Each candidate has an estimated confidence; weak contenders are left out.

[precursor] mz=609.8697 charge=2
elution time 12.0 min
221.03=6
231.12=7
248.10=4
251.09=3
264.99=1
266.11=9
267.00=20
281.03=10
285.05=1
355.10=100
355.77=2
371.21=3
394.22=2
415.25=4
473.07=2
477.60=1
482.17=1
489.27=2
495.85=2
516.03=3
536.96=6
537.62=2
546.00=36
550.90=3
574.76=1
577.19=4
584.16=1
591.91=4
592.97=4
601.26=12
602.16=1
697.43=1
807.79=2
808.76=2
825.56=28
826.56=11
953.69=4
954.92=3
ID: KHKPPKVQEK, 90%
Modifications: none
Precursor error: +0.3 ppm
Share of listed intensity explained: 31%
Cleavages seen: 3 of 9
Source protein: Alpha-actinin-2 (Actn2, Q9JI91)
Location: 329-338
Precursor neutral mass: 1217.725 Da
Residues whose order the peaks leave open: P4-K10
Fragment ions:
b2-H2O: 248.10
b2: 266.11
y6-H2O++: 355.77
y9++: 546.00
y7: 825.56
y7 isotope: 826.56
y8: 953.69

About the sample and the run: The sample analysed here came from Mus musculus. The sample: strain: C57BL/6J; material: soleus muscle; treatment: hindlimb unloading. Proteolytic enzyme: trypsin. Measurements were performed with LTQ Orbitrap Elite as the instrument. Expect fragment mass errors of up to 0.5 m/z.